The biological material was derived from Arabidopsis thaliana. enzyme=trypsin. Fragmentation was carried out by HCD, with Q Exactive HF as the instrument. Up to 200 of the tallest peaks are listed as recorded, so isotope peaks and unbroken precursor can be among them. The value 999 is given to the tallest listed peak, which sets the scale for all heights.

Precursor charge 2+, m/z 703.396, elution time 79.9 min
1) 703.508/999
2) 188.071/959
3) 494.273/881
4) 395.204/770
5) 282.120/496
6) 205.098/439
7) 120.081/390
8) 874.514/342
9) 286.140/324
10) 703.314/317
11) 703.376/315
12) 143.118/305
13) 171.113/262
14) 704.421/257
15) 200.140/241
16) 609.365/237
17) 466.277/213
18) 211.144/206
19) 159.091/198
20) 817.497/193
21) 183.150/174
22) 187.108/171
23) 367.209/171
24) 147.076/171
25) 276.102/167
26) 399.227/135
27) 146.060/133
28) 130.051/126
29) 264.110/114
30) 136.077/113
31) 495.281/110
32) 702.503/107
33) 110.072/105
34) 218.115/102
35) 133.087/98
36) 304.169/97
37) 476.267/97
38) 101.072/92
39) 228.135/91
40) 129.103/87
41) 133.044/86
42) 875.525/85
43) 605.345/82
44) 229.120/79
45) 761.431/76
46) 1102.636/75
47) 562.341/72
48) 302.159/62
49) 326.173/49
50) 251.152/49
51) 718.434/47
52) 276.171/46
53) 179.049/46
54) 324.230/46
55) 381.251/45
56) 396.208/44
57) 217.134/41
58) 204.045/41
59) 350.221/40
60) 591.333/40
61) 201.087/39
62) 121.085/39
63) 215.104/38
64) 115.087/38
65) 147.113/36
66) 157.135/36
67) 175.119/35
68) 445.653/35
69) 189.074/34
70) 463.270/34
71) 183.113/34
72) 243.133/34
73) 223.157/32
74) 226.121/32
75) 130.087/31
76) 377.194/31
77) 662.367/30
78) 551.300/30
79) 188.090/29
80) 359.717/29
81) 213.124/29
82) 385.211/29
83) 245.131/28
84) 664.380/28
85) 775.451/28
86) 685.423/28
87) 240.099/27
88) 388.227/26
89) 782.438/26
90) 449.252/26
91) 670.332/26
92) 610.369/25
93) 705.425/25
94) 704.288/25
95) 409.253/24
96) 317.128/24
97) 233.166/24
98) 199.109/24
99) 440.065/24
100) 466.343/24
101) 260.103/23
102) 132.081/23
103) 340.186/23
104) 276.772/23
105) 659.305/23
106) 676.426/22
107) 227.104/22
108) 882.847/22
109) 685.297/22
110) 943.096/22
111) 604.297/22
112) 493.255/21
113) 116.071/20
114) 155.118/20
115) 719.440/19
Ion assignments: [(205.10, "y1+"), (304.17, "y2+"), (282.12, "b3+"), (395.20, "b4+"), (494.27, "b5+"), (591.33, "b6+"), (817.50, "b8+"), (409.25, "b8++"), (874.51, "b9+"), (1102.64, "b11+"), (264.11, "b3-H2O+"), (377.19, "b4-H2O+"), (476.27, "b5-H2O+"), (367.21, "a4+"), (466.28, "a5+"), (286.14, "internal-GID"), (324.23, "internal-PLI"), (350.22, "internal-HLV"), (381.25, "internal-PLIG"), (385.21, "internal-GIDV"), (399.23, "internal-IGID"), (609.37, "internal-PLIGID"), (110.07, "imm H"), (159.09, "imm W"), (396.21, "b4+ 13C"), (495.28, "b5+ 13C"), (610.37, "internal-PLIGID 13C")]
Putative peptide: GSHLVPLIGIDVW (very strong)
Modified residues: none | Share of listed intensity explained: 39% | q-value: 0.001 | Observed mass: 1404.777 Da